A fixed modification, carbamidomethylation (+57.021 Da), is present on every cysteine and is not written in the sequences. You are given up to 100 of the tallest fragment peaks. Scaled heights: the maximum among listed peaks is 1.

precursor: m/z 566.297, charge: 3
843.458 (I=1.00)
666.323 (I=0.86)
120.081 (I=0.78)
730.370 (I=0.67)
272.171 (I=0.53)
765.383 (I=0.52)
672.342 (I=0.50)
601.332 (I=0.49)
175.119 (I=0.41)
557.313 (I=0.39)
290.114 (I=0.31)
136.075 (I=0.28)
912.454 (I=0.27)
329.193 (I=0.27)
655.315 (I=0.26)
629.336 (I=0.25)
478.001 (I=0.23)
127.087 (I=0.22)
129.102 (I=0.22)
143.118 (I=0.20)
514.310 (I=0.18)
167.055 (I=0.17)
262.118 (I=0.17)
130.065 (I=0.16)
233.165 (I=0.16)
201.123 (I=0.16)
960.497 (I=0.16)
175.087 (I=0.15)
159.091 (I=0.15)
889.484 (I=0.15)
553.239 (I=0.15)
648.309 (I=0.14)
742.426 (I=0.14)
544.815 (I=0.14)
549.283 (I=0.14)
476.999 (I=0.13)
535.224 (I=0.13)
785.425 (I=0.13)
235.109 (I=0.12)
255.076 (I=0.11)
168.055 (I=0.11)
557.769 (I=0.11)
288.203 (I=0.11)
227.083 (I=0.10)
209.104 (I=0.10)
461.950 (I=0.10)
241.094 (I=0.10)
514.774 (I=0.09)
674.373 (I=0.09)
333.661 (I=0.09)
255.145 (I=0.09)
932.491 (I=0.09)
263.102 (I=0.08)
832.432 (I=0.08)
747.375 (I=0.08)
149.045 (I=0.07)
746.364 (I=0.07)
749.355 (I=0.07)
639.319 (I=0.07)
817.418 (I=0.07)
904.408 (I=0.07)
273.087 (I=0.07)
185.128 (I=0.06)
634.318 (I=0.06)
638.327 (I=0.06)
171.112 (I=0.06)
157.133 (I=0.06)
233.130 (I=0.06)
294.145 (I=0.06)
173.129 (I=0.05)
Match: HAADGTLVFIDGK[Carbamyl]PGR
How sure: probable, 90%
Not ruled out: none
PTMs: carbamylation on K13 | Formula: C74H117N23O23 | Bond coverage: 9 of 15 | Taxon: Pseudomonas aeruginosa | Measured neutral mass: 1695.869 Da | Order taken from the database: H1-A2, A3-T6, G12-K13, P14-G15
Labelled peaks: 175.119 (y1 +R) | 329.193 (y3 +PG) | 557.313 (y5 +GK[Carbamyl]) | 672.342 (y6 +D) | 785.425 (y7 +I) | 932.491 (y8 +F) | 209.104 (b2 +HA) | 553.239 (b6) | 666.323 (b7 +L) | 333.661 (b7^2) | 765.383 (b8 +V) | 912.454 (b9 +F) | 655.315 (y6-17) | 535.224 (b6-18) | 648.309 (b7-18) | 747.375 (b8-18) | 638.327 (a7) | 120.081 (imm F)

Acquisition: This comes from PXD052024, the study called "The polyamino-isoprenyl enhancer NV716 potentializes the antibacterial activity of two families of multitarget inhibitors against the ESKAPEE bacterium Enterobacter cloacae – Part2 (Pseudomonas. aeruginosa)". The material is from Pseudomonas aeruginosa BWHPSA046. The sample: strain: PAO1; material: total cell lysate; extract: streptavidin enrichment of desthiobiotin-clicked proteins. Protease used: trypsin. Instrument = Q Exactive Plus. Fragment peaks have been charge-reduced to 1+ wherever their charge could be determined.